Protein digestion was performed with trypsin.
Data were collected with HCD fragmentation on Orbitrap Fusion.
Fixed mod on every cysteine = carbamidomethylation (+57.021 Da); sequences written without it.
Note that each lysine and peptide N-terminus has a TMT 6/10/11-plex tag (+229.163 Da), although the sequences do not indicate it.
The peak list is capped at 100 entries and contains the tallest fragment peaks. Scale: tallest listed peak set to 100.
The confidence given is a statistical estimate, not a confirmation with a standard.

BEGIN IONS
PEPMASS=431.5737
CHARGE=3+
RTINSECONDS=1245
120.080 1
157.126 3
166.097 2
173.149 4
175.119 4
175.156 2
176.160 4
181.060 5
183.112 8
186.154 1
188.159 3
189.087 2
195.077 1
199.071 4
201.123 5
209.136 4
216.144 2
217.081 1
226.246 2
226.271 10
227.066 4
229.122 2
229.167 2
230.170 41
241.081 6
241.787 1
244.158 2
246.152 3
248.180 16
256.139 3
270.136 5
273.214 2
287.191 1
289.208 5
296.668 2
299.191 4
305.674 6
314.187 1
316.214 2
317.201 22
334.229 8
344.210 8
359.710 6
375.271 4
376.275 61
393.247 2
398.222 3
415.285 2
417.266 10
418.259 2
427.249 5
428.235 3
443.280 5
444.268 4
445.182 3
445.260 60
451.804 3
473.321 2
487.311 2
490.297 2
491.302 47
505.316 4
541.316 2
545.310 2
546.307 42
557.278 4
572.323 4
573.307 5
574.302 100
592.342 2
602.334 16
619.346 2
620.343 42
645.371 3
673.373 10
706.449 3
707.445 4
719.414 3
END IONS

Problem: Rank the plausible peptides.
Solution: SQEVEDK (prob. 0.98)

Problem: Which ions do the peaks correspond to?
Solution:
574.302: b_3
376.275: y_1
445.260: b_2
491.302: y_2
620.343: y_3
546.307: a_3
230.170: intact tag
317.201: b_1
602.334: y_3-H2O
673.373: b_4
417.266: a_2
289.208: a_1
427.249: b_2-H2O
557.278: b_3-NH3
645.371: a_4
246.152: y_2(2+)
719.414: y_4
428.235: b_2-NH3

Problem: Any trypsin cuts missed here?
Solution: No missed cleavages.

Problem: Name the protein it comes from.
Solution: Kinesin-1 heavy chain (KIF5B, P33176), residues 506 to 512 (other genes whose proteins hold it: 1).

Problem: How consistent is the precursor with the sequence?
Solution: The calculated m/z is 431.5748, so the error is -2.5 ppm.

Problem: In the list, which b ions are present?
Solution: b1, b2, b3 and b4.